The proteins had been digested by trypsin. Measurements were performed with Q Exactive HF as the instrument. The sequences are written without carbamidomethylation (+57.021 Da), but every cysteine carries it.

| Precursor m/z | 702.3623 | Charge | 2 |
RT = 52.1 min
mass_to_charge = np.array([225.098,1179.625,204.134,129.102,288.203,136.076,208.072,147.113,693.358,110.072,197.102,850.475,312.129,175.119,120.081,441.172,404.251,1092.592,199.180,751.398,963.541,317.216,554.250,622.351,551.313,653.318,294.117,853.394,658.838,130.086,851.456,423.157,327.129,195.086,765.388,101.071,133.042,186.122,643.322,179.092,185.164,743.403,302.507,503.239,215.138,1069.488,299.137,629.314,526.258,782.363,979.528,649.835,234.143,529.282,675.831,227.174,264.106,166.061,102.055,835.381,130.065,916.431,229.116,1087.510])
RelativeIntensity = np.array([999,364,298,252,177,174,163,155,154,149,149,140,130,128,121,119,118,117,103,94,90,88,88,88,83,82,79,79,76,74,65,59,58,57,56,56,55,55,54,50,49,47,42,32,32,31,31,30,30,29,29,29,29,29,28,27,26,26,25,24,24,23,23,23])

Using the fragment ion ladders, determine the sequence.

The neutral mass calculated from the precursor m/z 702.3623 and charge 2+ is 1402.710 Da.

The y series is read from the C-terminus and starts from water plus a proton (19.018):
y1 147.113: +128.095 = K
y2 204.134: +57.021 = G
y3 317.216: +113.082 = L/I
y4 404.251: +87.035 = S
y5 551.313: +147.062 = F
y6 622.351: +71.038 = A
y7 751.398: +129.047 = E
y8 850.475: +99.077 = V
y9 963.541: +113.066 = L/I
y10 1092.592: +129.051 = E
y11 1179.625: +87.033 = S
What is left from the last y ion to MH+: 224.09 = possibly H + S (order not shown)

b ions, from the N-terminus, starting at a proton (1.007):
b2 225.098: +224.091 = possibly H + S (order not shown)
b3 312.129: +87.031 = S
b4 441.172: +129.043 = E
b5 554.250: +113.078 = L/I
b6 653.318: +99.068 = V
b7 782.363: +129.045 = E
b8 853.394: +71.031 = A
b10 1087.510: +234.116 = possibly A + Y, or F + S, or H + P (order not shown)
Final b -> MH+ less water: 298.20 = a gap of unknown composition

Sequence with mass gaps: [gap 224.091]SELVEAFSLGK. Read L as L or I.

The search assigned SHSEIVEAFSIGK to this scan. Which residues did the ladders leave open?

SH weighs 224.091, for the gap of 224.091.
Calculated mass 1402.709 Da; observed 1402.710 Da.

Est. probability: 99%
Assignments: 147.113 = y1, 204.134 = y2, 317.216 = y3, 404.251 = y4, 551.313 = y5, 622.351 = y6, 751.398 = y7, 850.475 = y8, 963.541 = y9, 1092.592 = y10, 1179.625 = y11, 658.838 = y12^2, 225.098 = b2, 312.129 = b3, 441.172 = b4, 554.250 = b5, 653.318 = b6, 782.363 = b7, 853.394 = b8, 1087.510 = b10, 629.314 = b12^2, 129.102 = y1-H2O, 130.086 = y1-NH3, 186.122 = y2-H2O, 649.835 = y12-H2O^2, 294.117 = b3-H2O, 423.157 = b4-H2O, 835.381 = b8-H2O, 1069.488 = b10-H2O, 197.102 = a2, 526.258 = a5, 693.358 = precursor-H2O^2, 229.116 = int. VE, 102.055 = Imm-E, 110.072 = Imm-H, 120.081 = Imm-F